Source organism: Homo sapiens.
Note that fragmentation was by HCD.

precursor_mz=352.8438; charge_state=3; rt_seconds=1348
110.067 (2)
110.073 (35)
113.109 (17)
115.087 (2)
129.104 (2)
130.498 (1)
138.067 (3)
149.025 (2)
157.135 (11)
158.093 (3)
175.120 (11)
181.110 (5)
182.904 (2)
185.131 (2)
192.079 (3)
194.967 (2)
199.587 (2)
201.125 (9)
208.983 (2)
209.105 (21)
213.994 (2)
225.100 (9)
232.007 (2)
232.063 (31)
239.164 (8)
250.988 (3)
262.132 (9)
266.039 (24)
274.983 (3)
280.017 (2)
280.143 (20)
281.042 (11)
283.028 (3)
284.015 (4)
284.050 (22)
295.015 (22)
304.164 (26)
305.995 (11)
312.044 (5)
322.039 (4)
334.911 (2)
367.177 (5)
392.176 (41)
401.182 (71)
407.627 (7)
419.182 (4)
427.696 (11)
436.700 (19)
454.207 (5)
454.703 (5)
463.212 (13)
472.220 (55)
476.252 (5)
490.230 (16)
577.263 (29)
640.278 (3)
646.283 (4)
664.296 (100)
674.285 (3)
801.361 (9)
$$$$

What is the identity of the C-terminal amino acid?
That is arginine (R).

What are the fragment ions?
110.073 is imm H | 157.135 is a2 | 158.093 is y1-17 | 175.120 is y1 | 181.110 is int. AH-28 | 185.131 is b2 | 209.105 is int. AH | 225.100 is int. HS | 280.143 is int. AAH | 304.164 is y2 | 367.177 is int. AAHS | 392.176 is y7-18^2 | 401.182 is y7^2 | 427.696 is y8-18^2 | 436.700 is y8^2 | 463.212 is y9-18^2 | 472.220 is y9^2 | 490.230 is y4 | 577.263 is y5 | 646.283 is y6-18 | 664.296 is y6 | 801.361 is y7

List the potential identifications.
{"LAAHSSGEER": "99%"}

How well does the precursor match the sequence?
The calculated m/z comes out at 352.8405, for an error of +9.4 ppm.

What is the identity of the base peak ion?
At m/z 664.296 the ion is y6, which denotes the last 6 residues (SSGEER), charge 1+.

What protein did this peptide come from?
Sialic acid-binding Ig-like lectin 7 (SIGLEC7, Q9Y286), residues 424 to 433.